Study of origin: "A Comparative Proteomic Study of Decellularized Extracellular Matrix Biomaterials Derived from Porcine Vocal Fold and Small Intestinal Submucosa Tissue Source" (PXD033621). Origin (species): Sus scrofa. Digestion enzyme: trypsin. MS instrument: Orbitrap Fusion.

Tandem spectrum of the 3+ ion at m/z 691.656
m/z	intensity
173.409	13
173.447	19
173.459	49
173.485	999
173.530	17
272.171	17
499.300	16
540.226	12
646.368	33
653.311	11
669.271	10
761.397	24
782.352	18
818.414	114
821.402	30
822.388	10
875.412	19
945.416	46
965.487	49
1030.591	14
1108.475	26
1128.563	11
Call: IC(cm)HQIEYYFGDFNLPR
Match confidence: confident, 99%
Formula: C96H133N23O27S
Matched intensity: 24%
Backbone bonds with an ion: 10 of 15
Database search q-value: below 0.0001
Measured neutral mass: 2071.946 Da
Order not fixed by the main ion series: I1-Q4, N13-L14, P15-R16
Peak annotations: 818.41 = y7 | 965.49 = y8 | 945.42 = b7 | 646.37 = y5 | 1108.48 = b8 | 761.40 = y6 | 782.35 = b6 | 272.17 = y2 | 499.30 = y4 | 540.23 = b4 | 653.31 = b5